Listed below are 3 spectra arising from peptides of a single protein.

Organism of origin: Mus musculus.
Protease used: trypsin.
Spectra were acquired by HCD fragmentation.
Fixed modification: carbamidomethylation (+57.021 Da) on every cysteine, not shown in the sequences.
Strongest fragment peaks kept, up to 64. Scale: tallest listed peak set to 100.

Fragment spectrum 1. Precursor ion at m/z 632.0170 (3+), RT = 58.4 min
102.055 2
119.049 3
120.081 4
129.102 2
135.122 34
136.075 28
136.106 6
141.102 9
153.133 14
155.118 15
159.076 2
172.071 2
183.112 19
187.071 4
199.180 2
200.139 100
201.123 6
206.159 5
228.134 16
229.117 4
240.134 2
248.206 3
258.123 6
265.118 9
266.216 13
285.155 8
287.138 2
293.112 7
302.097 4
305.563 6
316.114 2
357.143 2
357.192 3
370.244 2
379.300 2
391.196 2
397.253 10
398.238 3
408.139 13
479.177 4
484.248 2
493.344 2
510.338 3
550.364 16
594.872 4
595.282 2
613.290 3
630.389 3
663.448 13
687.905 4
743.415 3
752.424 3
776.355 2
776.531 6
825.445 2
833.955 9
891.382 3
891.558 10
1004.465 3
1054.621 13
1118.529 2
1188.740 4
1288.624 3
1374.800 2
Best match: NIYEDAK(+6)YDIIGNILK(+6) - secure, 99%
Fragment matches: 102.055 -> E immonium; 135.122 -> y1-H2O+; 136.075 -> Y immonium; 136.106 -> y1-NH3+; 153.133 -> y1+; 159.076 -> internal-DA-CO; 172.071 -> internal-GN; 187.071 -> internal-DA; 200.139 -> a2+; 201.123 -> internal-DI-CO; 206.159 -> internal-AK(+6); 228.134 -> b2+; 229.117 -> internal-DI; 248.206 -> y2-H2O+; 265.118 -> internal-YE-CO; 266.216 -> y2+; 285.155 -> internal-IGN; 293.112 -> internal-YE; 316.114 -> internal-EDA; 379.300 -> y3+; 391.196 -> b3+; 398.238 -> internal-IIGN; 408.139 -> internal-YED; 479.177 -> internal-YEDA; 484.248 -> internal-DAK(+6)Y; 493.344 -> y4+; 550.364 -> y5+; 594.872 -> y10++; 630.389 -> y11++; 663.448 -> y6+; 687.905 -> y12++; 743.415 -> y13-H2O++; 752.424 -> y13++; 776.531 -> y7+; 825.445 -> y14-NH3++; 833.955 -> y14++; 891.558 -> y8+; 1054.621 -> y9+; 1188.740 -> y10+; 1374.800 -> y12+

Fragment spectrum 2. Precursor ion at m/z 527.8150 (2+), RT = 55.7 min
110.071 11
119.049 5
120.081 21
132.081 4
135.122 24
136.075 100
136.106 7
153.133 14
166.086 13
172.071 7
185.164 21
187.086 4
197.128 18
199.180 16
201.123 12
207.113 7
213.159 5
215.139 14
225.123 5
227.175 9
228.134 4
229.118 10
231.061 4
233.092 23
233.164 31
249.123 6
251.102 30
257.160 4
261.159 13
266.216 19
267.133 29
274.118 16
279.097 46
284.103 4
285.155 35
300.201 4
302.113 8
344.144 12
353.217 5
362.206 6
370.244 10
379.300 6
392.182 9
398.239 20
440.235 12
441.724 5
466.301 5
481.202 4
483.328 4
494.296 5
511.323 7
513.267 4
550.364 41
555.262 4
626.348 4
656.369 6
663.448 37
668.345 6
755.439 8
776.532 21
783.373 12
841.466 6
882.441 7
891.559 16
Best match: YDIIGNILK(+6) - secure, 99%
Fragment matches: 135.122 -> y1-H2O+; 136.075 -> Y immonium; 136.106 -> y1-NH3+; 153.133 -> y1+; 251.102 -> a2+; 266.216 -> y2+; 279.097 -> b2+; 285.155 -> internal-IGN; 379.300 -> y3+; 392.182 -> b3+; 398.239 -> internal-IIGN; 550.364 -> y5+; 663.448 -> y6+; 776.532 -> y7+; 891.559 -> y8+

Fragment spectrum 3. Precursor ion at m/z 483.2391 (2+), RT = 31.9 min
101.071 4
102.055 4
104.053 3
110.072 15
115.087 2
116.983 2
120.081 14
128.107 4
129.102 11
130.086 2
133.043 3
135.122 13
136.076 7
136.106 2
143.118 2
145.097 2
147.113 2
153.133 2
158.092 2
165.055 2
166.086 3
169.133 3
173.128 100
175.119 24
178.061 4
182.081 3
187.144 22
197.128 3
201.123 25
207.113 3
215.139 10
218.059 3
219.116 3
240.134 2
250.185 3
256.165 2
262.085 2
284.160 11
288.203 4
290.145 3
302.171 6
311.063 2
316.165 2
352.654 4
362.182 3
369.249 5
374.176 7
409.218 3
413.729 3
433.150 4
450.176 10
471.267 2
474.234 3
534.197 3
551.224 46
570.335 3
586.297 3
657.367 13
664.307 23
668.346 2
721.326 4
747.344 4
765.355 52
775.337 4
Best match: SLTLTCDR - secure, 99%
Fragment matches: 133.043 -> C(cam) immonium; 158.092 -> y1-NH3+; 173.128 -> a2+; 175.119 -> y1+; 187.144 -> internal-LT-CO; 197.128 -> internal-LT-H2O; 201.123 -> b2+; 215.139 -> internal-LT; 262.085 -> internal-TC; 284.160 -> b3-H2O+; 290.145 -> y2+; 302.171 -> b3+; 374.176 -> y6-H2O++; 433.150 -> y3-NH3+; 450.176 -> y3+; 474.234 -> prec-H2O++; 534.197 -> y4-NH3+; 551.224 -> y4+; 664.307 -> y5+; 747.344 -> y6-H2O+; 765.355 -> y6+

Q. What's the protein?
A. Neutrophilic granule protein (Ngp, O08692).

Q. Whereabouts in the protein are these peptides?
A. SLTLTCDR (110-117), NIYEDAKYDIIGNILK (150-165), YDIIGNILK (157-165).

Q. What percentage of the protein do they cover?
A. 24 of its 167 residues (14%).